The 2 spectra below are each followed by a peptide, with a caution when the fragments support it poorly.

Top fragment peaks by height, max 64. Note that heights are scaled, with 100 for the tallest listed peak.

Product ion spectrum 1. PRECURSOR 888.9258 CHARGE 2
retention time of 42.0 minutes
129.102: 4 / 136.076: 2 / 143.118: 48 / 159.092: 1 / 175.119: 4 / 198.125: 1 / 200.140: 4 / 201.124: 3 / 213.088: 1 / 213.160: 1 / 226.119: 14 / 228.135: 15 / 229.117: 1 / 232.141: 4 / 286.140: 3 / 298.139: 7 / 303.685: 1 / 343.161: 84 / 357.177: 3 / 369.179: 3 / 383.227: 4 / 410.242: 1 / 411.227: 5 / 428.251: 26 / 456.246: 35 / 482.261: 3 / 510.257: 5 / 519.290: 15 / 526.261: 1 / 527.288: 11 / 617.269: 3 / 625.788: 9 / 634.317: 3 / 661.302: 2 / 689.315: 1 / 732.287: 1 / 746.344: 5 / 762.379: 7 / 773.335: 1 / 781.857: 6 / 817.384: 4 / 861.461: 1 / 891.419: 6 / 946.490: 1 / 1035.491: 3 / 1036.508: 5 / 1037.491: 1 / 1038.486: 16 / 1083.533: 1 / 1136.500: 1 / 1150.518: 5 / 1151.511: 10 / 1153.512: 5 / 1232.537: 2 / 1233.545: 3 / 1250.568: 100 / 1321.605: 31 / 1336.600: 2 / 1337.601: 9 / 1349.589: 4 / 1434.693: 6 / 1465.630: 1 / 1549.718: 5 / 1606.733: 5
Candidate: [Carbamidomethyl]-LGDIAPDFEQDSSLGR, 0.80; else other, 0.20
Peak annotations: 1250.57 y11, 343.16 b3, 143.12 a1, 456.25 b4, 1321.61 y12, 428.25 a4, 1038.49 y9, 519.29 y5, 228.14 b2, 527.29 b5, 625.79 y11^2, 762.38 y7, 891.42 y8, 1434.69 y13, 1153.51 y10, 1606.73 y15, 1549.72 y14, 175.12 y1, 200.14 a2, 232.14 y2, 634.32 y6, 286.14 int GDI, 1233.55 y11-NH3, 357.18 int GDIA, 617.27 y11-NH3^2, 201.12 int SL, 661.30 y12^2, 213.09 int PD, 229.12 int DI, 732.29 int PDFEQD

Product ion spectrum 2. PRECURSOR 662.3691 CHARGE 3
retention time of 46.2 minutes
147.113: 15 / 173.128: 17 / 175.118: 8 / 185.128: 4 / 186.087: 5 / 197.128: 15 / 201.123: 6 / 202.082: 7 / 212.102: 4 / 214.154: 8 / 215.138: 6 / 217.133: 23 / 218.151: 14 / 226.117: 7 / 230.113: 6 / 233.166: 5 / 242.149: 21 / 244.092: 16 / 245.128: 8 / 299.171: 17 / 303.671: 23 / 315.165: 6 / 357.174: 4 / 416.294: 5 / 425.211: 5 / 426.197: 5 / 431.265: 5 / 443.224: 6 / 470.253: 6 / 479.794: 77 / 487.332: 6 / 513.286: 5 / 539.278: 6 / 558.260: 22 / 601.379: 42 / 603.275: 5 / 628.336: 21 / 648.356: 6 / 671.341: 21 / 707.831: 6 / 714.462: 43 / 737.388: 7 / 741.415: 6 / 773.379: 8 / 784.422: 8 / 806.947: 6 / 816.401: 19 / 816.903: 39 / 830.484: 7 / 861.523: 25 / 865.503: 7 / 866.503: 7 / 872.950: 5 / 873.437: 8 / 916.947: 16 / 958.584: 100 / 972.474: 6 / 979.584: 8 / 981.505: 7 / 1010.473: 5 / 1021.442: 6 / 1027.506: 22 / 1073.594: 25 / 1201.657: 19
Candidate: [Carbamyl]-SNKGQLLQDPFLNALRK, 0.75; else SNK[Carbamyl]GQLLQDPFLNALRK, 0.05; else other, 0.20
Localization is not certain.
Peak annotations (top candidate): 958.58 y8, 479.79 y8^2, 714.46 y6, 601.38 y5, 1073.59 y9, 861.52 y7, 217.13 int PF-CO, 1027.51 b9, 558.26 b5, 671.34 b6, 242.15 int QL, 1201.66 y10, 299.17 int GQL, 244.09 int QD, 147.11 y1, 245.13 int PF, 214.15 int QL-CO, 784.42 b7, 487.33 y4, 470.25 int LLQD, 806.95 y14^2, 1010.47 b9-NH3, 416.29 y3, 431.27 y7^2, 186.09 int GQ, 357.17 int LQD, 185.13 int AL

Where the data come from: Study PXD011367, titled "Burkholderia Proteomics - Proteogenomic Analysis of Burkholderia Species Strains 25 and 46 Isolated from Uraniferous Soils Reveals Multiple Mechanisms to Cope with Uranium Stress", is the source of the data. Species of origin: Burkholderia sp. H5.7(2011). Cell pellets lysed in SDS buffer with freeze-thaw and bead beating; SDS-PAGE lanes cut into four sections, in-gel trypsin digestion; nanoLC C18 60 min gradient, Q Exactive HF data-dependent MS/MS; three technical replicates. Sample details: strain: SRS-46; genome: SAMN08567954; material: cells; treatment: uranyl nitrate; dose: 1000 µM uranium; time: 1 day; medium: 4 M medium with 0.04% yeast extract. Peptides were produced with trypsin as the protease.